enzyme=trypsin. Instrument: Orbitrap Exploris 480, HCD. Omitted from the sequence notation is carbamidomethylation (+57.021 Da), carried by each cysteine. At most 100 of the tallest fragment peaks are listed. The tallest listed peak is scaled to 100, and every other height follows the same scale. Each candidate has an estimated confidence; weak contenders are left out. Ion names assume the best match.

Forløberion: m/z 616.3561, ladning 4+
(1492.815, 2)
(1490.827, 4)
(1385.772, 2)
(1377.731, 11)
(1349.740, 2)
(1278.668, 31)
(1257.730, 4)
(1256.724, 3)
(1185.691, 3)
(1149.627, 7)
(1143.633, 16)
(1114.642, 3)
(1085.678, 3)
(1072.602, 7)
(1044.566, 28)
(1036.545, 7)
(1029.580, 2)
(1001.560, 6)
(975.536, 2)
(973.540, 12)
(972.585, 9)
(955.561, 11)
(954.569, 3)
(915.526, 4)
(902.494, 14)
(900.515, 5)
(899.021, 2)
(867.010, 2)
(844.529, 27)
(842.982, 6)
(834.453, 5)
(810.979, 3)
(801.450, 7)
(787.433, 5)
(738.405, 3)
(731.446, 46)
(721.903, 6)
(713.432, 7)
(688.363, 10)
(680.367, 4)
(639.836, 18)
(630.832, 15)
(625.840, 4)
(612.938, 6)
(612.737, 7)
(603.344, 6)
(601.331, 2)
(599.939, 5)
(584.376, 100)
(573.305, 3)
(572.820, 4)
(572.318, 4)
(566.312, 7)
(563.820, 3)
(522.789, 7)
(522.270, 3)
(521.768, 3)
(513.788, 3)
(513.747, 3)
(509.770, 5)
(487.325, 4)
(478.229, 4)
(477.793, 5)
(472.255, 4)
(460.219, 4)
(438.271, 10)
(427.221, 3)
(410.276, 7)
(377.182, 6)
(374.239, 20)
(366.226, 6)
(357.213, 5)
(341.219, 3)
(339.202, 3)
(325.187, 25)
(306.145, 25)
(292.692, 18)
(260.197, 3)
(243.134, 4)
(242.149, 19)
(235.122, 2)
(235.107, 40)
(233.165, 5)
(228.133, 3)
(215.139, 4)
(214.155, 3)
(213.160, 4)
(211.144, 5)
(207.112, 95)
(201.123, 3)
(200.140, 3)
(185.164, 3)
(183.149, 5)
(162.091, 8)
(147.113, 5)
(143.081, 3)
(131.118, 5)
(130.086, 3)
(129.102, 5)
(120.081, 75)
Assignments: 147.11 = y1 +K; 260.20 = y2 +I; 374.24 = y3 +N; 487.33 = y4 +I; 584.38 = y5 +P; 292.69 = y5++; 731.45 = y6 +F; 366.23 = y6++; 844.53 = y7 +L; 972.59 = y8 +Q; 1085.68 = y9 +L; 235.11 = b2 +SF; 306.15 = b3 +A; 377.18 = b4 +A; 478.23 = b5 +T; 834.45 = b8 +ISR; 1036.55 = b10 +TT; 1149.63 = b11 +L; 1278.67 = b12 +E; 639.84 = b12++; 1377.73 = b13 +V; 1490.83 = b14 +L; 129.10 = y1-H2O; 130.09 = y1-NH3; 357.21 = y3-NH3; 955.56 = y8-NH3; 460.22 = b5-H2O; 573.31 = b6-H2O; 509.77 = b10-H2O++; 566.31 = b11-H2O++; 630.83 = b12-H2O++; 680.37 = b13-H2O++; 207.11 = a2; 1349.74 = a13; 143.08 = int. AA; 183.15 = int. PI-CO; 185.16 = int. VL-CO; 200.14 = int. IN-CO; 201.12 = int. IS; 211.14 = int. PI; 213.16 = int. VL; 214.16 = int. LQ-CO; 215.14 = int. TI; 228.13 = int. IN; 242.15 = int. LQ; 243.13 = int. LE; 325.19 = int. PIN; 341.22 = int. VLQ; 438.27 = int. PINI; 472.26 = int. FPIN; 120.08 = immonium F
Candidate: SFAATISRTTLEVLQLFPINIK
Reliability: high
Modified residues: none
Chemical formula: C114H188N28O32
Monoisotopic mass: 2461.3944 Da
Precursor mass error: +0.3 ppm
Matched intensity: 74%
Cleavages seen: 17 of 21